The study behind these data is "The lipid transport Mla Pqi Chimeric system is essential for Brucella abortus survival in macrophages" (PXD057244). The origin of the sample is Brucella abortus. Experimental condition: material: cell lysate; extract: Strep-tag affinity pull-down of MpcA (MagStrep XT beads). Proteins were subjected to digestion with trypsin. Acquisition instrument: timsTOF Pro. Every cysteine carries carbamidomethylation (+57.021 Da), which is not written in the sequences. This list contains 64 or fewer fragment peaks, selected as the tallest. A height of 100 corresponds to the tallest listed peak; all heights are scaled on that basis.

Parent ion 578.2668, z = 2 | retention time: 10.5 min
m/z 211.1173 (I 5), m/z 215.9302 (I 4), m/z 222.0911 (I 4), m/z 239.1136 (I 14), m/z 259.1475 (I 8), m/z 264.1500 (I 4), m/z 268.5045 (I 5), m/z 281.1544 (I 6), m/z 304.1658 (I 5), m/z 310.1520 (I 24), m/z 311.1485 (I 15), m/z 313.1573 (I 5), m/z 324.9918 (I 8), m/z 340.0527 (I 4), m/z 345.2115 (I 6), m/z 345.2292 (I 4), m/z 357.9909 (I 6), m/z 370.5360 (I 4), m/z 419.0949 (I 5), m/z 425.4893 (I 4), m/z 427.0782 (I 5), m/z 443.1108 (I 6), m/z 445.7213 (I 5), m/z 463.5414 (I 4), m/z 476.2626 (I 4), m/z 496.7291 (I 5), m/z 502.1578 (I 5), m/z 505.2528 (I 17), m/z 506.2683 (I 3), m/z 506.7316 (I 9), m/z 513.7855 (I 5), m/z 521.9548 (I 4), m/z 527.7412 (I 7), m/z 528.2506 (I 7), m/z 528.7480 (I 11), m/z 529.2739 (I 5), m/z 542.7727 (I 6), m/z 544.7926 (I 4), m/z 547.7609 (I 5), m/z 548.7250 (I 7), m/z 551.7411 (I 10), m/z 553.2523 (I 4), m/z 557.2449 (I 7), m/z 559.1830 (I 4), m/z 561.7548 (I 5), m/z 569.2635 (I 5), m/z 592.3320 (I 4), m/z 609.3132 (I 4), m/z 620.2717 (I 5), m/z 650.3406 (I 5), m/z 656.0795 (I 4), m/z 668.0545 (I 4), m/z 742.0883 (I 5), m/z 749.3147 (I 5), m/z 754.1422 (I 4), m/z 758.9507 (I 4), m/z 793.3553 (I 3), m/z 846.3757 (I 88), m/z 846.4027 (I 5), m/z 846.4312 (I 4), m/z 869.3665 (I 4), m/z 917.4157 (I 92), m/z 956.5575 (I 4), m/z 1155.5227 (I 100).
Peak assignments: 211.12 [a2+] | 239.11 [b2+] | 310.15 [b3+] | 345.23 [y3+] | 502.16 [int PEDC] | 505.25 [y4+] | 527.74 [y9++] | 559.18 [int PEDCG] | 569.26 [prec-H2O++] | 620.27 [y5+] | 749.31 [y6+] | 846.38 [y7+] | 917.42 [y8+] | 1155.52 [prec+]
Putative IDs:
- THAPEDCGIR - very high
Formula: C46H74N16O17S
Explained intensity: 58%
Bonds covered: 7 of 9
Taxon: Brucella abortus
Residues the ladder does not order: G8-R10